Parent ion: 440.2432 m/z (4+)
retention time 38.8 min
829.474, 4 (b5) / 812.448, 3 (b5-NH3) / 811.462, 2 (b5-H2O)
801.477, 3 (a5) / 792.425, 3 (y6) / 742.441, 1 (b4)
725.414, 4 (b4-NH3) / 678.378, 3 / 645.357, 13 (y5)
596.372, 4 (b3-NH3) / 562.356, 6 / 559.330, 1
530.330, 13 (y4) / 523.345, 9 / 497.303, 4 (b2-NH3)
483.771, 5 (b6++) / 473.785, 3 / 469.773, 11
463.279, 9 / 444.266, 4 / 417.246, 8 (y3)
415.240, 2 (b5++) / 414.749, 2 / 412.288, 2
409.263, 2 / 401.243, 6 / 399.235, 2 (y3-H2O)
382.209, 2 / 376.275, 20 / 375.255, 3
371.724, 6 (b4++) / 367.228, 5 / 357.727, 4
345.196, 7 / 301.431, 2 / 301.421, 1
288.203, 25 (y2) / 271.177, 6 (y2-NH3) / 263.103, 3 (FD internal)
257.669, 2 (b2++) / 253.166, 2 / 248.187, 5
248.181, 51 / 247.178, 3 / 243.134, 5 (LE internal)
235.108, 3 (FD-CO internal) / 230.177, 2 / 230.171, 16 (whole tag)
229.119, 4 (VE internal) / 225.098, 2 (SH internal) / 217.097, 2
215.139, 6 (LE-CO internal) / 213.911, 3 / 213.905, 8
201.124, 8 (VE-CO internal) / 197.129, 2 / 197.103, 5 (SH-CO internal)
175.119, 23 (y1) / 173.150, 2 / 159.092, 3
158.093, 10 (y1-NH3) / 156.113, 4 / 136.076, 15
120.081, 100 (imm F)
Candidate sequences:
1) [TMT6plex]-QRVESHFDLELR (near certain)
Mods: a TMT 6/10/11-plex tag on the N-terminus; Cleavages seen: 9 of 11; Source protein: Pre-mRNA-processing-splicing factor 8 (Prpf8, Q99PV0); Organism: Mus musculus; Observed mass: 1756.944 Da; Order not shown by the fragments: Q1-R2, V3-E4

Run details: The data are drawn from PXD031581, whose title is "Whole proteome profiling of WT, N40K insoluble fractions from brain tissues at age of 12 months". Organism: Mus musculus. Recorded for this sample: run type: fraction series; material: hippocampus; time: 12 months of age; extract: RIPA-insoluble fraction (8 M urea, 2% SDS); tmt mix: wild type and N40K transgenic; fraction: 36. Digest: trypsin. Which instrument and fragmentation? Q Exactive HF and HCD.